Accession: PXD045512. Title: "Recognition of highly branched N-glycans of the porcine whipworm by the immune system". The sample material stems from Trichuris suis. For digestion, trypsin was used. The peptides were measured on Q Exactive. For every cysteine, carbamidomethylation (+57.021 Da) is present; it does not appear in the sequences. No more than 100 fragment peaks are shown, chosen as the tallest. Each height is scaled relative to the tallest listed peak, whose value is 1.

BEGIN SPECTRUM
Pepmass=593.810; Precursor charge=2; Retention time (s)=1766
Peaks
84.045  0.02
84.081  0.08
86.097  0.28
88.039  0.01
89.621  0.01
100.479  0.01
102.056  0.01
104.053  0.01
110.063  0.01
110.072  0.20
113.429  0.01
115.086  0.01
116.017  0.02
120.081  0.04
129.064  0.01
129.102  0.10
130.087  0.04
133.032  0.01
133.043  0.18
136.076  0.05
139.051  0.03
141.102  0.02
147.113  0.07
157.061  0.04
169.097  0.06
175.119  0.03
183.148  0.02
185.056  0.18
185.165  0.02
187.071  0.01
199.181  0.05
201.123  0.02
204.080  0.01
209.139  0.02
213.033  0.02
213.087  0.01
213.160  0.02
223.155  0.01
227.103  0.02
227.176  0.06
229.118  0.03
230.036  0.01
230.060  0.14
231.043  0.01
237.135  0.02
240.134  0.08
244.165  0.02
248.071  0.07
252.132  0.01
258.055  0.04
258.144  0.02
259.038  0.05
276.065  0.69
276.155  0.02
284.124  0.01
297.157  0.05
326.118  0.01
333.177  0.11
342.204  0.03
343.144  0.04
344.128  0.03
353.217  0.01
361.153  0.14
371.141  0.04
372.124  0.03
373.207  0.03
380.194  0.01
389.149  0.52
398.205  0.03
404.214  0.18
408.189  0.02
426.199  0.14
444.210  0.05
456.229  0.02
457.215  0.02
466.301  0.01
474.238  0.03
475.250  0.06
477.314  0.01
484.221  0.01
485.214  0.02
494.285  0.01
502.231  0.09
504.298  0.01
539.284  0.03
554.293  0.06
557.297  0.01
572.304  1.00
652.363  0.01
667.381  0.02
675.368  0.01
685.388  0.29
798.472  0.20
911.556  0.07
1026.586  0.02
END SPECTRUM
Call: CDILIPAAGEK
Probability correct: 0.99
Modifications: only the fixed ones
Calculated mass: 1185.6064 Da
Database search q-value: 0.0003
Residues whose order the peaks leave open: none
Assignments:
147.113: y1
276.155: y2
333.177: y3
404.214: y4
475.250: y5
572.304: y6
685.388: y7
798.472: y8
911.556: y9
1026.586: y10
276.065: b2
389.149: b3
502.231: b4
129.102: y1-H2O
130.087: y1-NH3
258.144: y2-H2O
554.293: y6-H2O
667.381: y7-H2O
258.055: b2-H2O
371.141: b3-H2O
484.221: b4-H2O
133.043: a1
248.071: a2
361.153: a3
474.238: a4
141.102: int PA-CO
169.097: int PA
187.071: int GE
199.181: int IL-CO
201.123: int DI-CO
227.176: int IL
229.118: int DI
240.134: int PAA
297.157: int PAAG
342.204: int DIL
353.217: int IPAA
426.199: int PAAGE
84.045: imm(E-H2O)
84.081: imm(K-NH3)
86.097: imm(L/I)
88.039: imm(D)
102.056: imm(E)